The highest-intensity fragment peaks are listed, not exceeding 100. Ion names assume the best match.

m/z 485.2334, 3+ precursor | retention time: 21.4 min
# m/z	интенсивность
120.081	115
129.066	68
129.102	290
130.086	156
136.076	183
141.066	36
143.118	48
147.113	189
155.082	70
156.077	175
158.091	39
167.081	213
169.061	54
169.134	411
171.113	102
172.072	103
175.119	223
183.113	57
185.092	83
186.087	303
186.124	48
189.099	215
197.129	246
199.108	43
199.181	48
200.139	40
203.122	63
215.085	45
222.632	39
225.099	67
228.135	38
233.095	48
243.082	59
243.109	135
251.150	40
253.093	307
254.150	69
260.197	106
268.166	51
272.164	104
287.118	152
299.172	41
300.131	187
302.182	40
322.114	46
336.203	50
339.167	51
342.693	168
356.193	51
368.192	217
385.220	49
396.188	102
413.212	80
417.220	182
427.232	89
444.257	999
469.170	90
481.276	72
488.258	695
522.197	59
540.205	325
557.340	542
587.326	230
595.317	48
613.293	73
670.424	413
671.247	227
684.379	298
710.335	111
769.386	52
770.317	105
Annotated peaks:
158.091	y1-NH3
175.119	y1
225.099	a2
228.135	internal VAG
243.109	internal GQG
253.093	b2
268.166	internal PVA
322.114	b3-H2O
342.693	y7 2+
356.193	internal VAGQ
417.220	y4
469.170	b4
488.258	y5
522.197	b5-H2O
540.205	b5
587.326	y6
671.247	b6
684.379	y7
770.317	b7
Match: DHSEAMVPVAGQGR
Confidence: 99%
Other possibilities: none close
Modifications: none
Calculated monoisotopic mass: 1452.6780 Da
Intensity explained: 32%
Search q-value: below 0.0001
Protein's organism: Mus musculus
Neutral mass: 1452.678 Da
Specificity: one end was not made by the enzyme

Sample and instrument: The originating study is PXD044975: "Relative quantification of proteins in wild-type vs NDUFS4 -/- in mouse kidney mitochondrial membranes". The sample originates from Mus musculus. Conditions of this sample: material: kidney mitochondrial membranes; genotype: wild type; health: healthy; time: age 4-5 weeks. The sample was digested using trypsin. For these measurements the instrument was Q Exactive HF and fragmentation was done by HCD.